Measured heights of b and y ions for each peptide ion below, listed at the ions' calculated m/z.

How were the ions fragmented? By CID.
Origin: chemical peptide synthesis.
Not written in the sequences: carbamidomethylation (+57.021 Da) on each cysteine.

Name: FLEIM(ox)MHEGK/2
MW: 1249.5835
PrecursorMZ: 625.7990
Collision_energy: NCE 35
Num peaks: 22
204.134 113 y2
261.160 415 b2
301.142 13 y5++
333.177 119 y3
390.202 371 b3
431.202 41 y7++
470.236 265 y4
495.723 434 y8++
503.286 155 b4
524.236 48 b8++
552.265 342 y9++
552.746 342 b9++
601.276 314 y5
650.322 65 b5
748.312 593 y6
781.362 231 b6
861.396 683 y7
918.421 219 b7
990.438 999 y8
1047.464 293 b8
1103.522 51 y9
1104.485 102 b9

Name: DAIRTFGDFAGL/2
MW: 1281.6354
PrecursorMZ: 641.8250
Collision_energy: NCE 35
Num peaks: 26
187.071 5 b2
189.123 65 y2
260.160 85 y3
300.155 25 b3
381.201 2 b7++
407.229 139 y4
456.257 114 b4
492.251 13 y9++
512.248 145 b9++
522.256 51 y5
547.767 621 b10++
548.793 107 y10++
557.304 115 b5
576.278 999 b11++
579.277 141 y6
704.373 246 b6
726.346 86 y7
761.394 113 b7
827.393 100 y8
876.421 316 b8
983.495 127 y9
1023.489 340 b9
1094.526 597 b10
1096.579 27 y10
1151.548 170 b11
1167.616 1 y11

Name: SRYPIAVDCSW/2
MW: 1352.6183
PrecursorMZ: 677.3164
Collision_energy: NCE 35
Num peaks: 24
205.097 27 y1
244.140 45 b2
292.129 121 y2
309.174 2 b5++
394.227 4 b7++
407.204 76 b3
451.740 4 b8++
452.160 86 y3
504.257 12 b4
531.755 26 b9++
567.187 494 y4
575.271 103 b10++
617.341 488 b5
633.800 4 y10++
666.255 96 y5
688.378 176 b6
737.292 331 y6
787.446 999 b7
850.376 7 y7
902.473 135 b8
947.429 87 y8
1062.504 101 b9
1110.492 73 y9
1149.536 146 b10

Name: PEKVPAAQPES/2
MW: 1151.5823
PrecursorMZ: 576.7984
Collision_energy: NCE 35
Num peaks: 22
227.103 212 b2
235.092 16 y2
276.163 1 b5++
332.145 591 y3
347.200 1 b7++
355.198 83 b3
411.229 23 b8++
454.266 396 b4
460.204 122 y4
524.277 380 b10++
531.241 13 y5
551.319 19 b5
602.278 12 y6
622.356 48 b6
693.393 200 b7
699.331 505 y7
798.399 85 y8
821.452 999 b8
918.504 4 b9
926.494 90 y9
1047.547 2 b10
1055.537 20 y10

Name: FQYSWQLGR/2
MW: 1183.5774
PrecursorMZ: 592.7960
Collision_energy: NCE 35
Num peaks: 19
175.119 8 y1
232.140 68 y2
237.145 1 y4++
276.134 406 b2
330.185 2 y5++
345.224 86 y3
439.198 117 b3
455.233 17 y7++
473.283 121 y4
519.262 38 y8++
526.230 45 b4
659.362 131 y5
712.309 28 b5
746.394 324 y6
840.367 36 b6
909.458 999 y7
953.452 44 b7
1010.473 15 b8
1037.516 5 y8

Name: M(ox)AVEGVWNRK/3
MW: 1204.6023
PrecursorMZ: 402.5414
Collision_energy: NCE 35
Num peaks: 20
147.113 13 y1
152.111 3 y2++
209.132 37 y3++
219.080 100 b2
302.172 152 y4++
303.214 27 y2
318.148 62 b3
351.706 62 y5++
380.217 270 y6++
417.257 22 y3
444.738 509 y7++
447.191 21 b4
494.272 999 y8++
504.212 27 b5
529.791 478 y9++
530.256 478 b9++
603.281 80 b6
603.336 80 y4
759.426 3 y6
789.360 1 b7

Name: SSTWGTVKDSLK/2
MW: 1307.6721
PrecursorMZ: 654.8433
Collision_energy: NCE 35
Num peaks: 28
260.197 62 y2
276.119 19 b3
345.213 14 y6++
347.229 277 y3
395.737 13 y7++
424.219 18 b8++
424.248 18 y8++
462.198 159 b4
462.256 159 y4
517.287 466 y9++
519.220 17 b5
525.249 15 b10++
567.811 627 y10++
581.791 11 b11++
590.351 217 y5
611.327 88 y11++
620.267 15 b6
689.419 170 y6
719.336 35 b7
790.467 237 y7
847.431 999 b8
847.488 999 y8
962.458 330 b9
1033.568 307 y9
1049.490 55 b10
1134.615 69 y10
1162.574 133 b11
1221.647 1 y11

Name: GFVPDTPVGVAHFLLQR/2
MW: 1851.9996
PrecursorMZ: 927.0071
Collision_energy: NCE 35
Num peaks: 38
303.178 9 y2
304.166 5 b3
401.218 2 b4
416.262 20 y3
492.293 5 y8++
516.245 1 b5
520.804 8 y9++
529.346 29 y4
570.338 9 y10++
589.304 12 b12++
617.293 18 b6
618.864 94 y11++
669.388 193 y12++
676.414 49 y5
714.346 2 b7
719.380 6 b14++
775.428 999 y14++
775.922 999 b15++
813.414 81 b8
813.473 81 y6
824.962 106 y15++
870.436 5 b9
884.510 124 y7
969.504 16 b10
983.578 21 y8
1040.541 100 b11
1040.600 100 y9
1139.668 12 y10
1177.600 21 b12
1236.721 198 y11
1324.668 16 b13
1337.769 21 y12
1437.753 13 b14
1452.796 10 y13
1549.849 73 y14
1550.837 81 b15
1648.917 1 y15
1678.895 10 b16

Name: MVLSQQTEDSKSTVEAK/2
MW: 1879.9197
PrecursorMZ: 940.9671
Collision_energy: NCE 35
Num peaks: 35
344.200 83 b3
347.193 161 y3
425.237 56 y8++
431.232 85 b4
446.261 57 y4
547.272 93 y10++
547.309 93 y5
559.291 307 b5
624.300 119 b11++
634.341 239 y6
667.816 179 b12++
687.349 352 b6
718.340 147 b13++
725.855 225 y13++
762.436 234 y7
769.371 999 y14++
788.397 286 b7
832.396 122 b15++
849.468 459 y8
875.447 195 y16++
917.440 129 b8
964.495 224 y9
1032.467 218 b9
1093.537 239 y10
1119.499 95 b10
1194.585 391 y11
1247.594 66 b11
1322.643 235 y12
1334.626 96 b12
1450.702 71 y13
1534.742 115 b14
1537.734 80 y14
1650.818 14 y15
1663.784 233 b15
1734.821 35 b16